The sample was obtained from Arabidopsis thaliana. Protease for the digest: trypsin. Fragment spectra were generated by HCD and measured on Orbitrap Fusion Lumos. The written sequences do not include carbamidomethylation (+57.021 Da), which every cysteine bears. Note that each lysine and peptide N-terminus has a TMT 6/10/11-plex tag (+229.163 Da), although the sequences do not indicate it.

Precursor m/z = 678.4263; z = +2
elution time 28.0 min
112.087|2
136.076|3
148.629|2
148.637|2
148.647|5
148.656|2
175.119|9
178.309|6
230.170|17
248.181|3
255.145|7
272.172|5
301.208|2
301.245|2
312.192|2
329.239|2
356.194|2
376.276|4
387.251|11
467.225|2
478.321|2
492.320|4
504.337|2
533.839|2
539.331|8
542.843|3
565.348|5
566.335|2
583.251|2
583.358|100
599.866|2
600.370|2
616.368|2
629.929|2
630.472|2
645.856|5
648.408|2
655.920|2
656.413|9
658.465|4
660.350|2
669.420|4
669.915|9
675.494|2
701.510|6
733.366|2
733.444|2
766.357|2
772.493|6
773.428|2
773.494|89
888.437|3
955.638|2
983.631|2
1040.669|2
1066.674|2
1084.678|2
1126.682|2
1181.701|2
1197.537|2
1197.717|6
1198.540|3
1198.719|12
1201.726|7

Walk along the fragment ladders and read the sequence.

The precursor, m/z 678.4263 with charge state 2+, has neutral mass 1354.838 Da.

y series from the C-terminal end, starting value H2O + H+ (19.018):
y1 175.119: +156.101 = R
y2 272.172: +97.053 = P
y(n) 583.358: +311.186 = a gap, left open
From the last y ion up to MH+: 772.49 = tentatively K(+229.16) + W, after taking off the terminal +229.16, order unknown

b ions in order from the N-terminus, measured from a proton (1.007):
b1 301.208: +300.201 = A with the terminal +229.16
b2 658.465: +357.257 = K(+229.16)
b3 773.494: +115.029 = D
b5 983.631: +210.137 = tentatively L/I + P, order unknown
b6 1084.678: +101.047 = T
MH+ minus water minus the last b ion: 253.16 = tentatively P + R, order unknown

Combined: AKD<210.137>TPR. These steps give only the mass of each gap.

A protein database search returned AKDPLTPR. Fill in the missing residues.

PL accounts for the 210.137 gap (calc. 210.137).
Whole peptide: calculated 1354.834 Da, measured 1354.838.

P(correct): 0.99
Annotated peaks: y5 (583.36), b3 (773.49), cleaved tag (230.17), y1 (175.12), p-NH3 2+ (669.92), y2-NH3 (255.15), y2 (272.17), y5-H2O (565.35), b2 (658.47), p-H2O 2+ (669.42), b5 2+ (492.32), b6 2+ (542.84), b6 (1084.68), b6-H2O 2+ (533.84), y5-NH3 (566.34), R-NH3 immonium (112.09), y3-NH3 (356.19), a5 (955.64), b5 (983.63), b1 (301.21), b6-H2O (1066.67), a2 (630.47), internal PLT (312.19)